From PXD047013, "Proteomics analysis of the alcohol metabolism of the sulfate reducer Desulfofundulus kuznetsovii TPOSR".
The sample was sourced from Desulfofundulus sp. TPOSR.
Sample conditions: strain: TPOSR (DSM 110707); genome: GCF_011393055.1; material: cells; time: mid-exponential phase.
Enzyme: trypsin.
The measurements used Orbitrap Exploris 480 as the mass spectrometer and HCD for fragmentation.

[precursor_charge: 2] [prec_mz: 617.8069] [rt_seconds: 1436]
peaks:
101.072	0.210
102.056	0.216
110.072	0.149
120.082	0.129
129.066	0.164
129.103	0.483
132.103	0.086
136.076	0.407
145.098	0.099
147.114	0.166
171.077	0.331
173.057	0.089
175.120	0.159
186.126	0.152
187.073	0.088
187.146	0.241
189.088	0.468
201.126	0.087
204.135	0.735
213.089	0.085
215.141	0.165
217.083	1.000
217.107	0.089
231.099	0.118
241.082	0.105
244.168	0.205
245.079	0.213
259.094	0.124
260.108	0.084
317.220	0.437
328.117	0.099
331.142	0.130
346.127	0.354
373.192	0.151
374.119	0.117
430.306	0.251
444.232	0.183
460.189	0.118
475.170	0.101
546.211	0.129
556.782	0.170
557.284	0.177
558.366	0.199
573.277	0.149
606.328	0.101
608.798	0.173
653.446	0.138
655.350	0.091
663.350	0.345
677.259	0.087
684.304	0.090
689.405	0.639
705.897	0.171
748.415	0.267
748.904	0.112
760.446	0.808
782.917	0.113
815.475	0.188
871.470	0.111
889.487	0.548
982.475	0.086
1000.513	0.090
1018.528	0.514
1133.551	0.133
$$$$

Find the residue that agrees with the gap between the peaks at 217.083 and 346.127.
Measured gap 129.044 versus residue mass 129.043: a match to glutamate (E).

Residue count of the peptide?
Number of residues: 11.

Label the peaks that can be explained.
mz,ion
147.114,y1+
204.135,y2+
317.220,y3+
430.306,y4+
558.366,y5+
689.405,y6+
760.446,y7+
889.487,y8+
1018.528,y9+
1133.551,y10+
217.083,b2+
346.127,b3+
475.170,b4+
546.211,b5+
129.103,y1-H2O+
186.126,y2-H2O+
871.470,y8-H2O+
1000.513,y9-H2O+
328.117,b3-H2O+
189.088,a2+
608.798,parent-H2O++
231.099,int(EE-CO)
241.082,int(EE-H2O)
245.079,int(DE)
259.094,int(EE)
260.108,int(MQ)
373.192,int(MQI)
374.119,int(DEE)
444.232,int(AMQI)
460.189,int(EAMQ)
101.072,Imm-Q
102.056,Imm-E

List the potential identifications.
TDEEAMQIIGK
ID confidence: 99%
Runners-up: none close